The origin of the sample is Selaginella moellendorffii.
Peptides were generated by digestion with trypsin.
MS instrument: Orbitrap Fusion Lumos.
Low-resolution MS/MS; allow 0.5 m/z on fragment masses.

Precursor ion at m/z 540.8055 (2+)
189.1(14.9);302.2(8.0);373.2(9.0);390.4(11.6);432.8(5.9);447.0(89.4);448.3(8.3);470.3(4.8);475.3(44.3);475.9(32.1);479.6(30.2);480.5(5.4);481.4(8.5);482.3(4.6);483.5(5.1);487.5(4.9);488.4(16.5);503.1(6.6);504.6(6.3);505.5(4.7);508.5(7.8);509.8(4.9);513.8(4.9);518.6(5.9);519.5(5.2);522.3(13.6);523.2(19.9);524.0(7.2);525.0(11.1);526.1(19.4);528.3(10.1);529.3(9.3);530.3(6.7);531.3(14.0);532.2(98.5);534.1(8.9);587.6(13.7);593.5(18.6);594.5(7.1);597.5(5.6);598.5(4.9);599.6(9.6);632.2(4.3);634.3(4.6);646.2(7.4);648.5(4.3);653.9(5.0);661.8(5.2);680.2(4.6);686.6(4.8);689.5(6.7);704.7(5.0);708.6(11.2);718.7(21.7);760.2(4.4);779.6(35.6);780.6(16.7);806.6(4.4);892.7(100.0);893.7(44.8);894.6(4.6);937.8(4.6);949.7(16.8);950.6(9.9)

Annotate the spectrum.
189.1: y(2)
302.2: y(3)
373.2: y(4)
390.4: b(7)++
447.0: b(8)++
475.3: b(9)++
488.4: y(5)
532.2: precursor-H2O++
593.5: b(5)
594.5: b(5) isotope
708.6: b(6)
779.6: b(7)
780.6: b(7) isotope
892.7: b(8)
893.7: b(8) isotope
949.7: b(9)
950.6: b(9) isotope

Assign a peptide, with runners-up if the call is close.
1) HTQLLDAIGL (confident)

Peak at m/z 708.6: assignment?
m/z: 708.6 | Ion: b(6) | Description: the first 6 residues (HTQLLD), charge 1+

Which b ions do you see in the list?
b5, b6, b7, b8 and b9.

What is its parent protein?
Amine oxidase domain-containing protein (SELMODRAFT_186234, D8T7T5), residues 537 to 546 (other genes whose proteins hold it: 1).